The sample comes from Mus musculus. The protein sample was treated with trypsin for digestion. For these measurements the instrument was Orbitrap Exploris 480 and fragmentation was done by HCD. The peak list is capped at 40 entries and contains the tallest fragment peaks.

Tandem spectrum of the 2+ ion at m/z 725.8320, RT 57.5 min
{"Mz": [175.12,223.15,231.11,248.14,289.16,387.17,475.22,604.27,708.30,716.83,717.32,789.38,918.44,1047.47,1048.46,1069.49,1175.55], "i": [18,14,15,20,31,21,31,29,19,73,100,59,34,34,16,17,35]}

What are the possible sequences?
QFQEEGKEGENR - confident, 99%

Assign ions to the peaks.
y_1+ 175.12, a_2+ 248.14, y_2+ 289.16, b_3-NH3+ 387.17, y_4+ 475.22, y_5+ 604.27, precursor-H2O++ 716.83, precursor-NH3++ 717.32, y_7+ 789.38, y_8+ 918.44, y_9+ 1047.47, y_10+ 1175.55

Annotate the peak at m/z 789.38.
The ion y_7+ accounts for m/z 789.38: the last 7 residues (GKEGENR), charge 1+.

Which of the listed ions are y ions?
y1, y2, y4, y5, y7, y8, y9 and y10.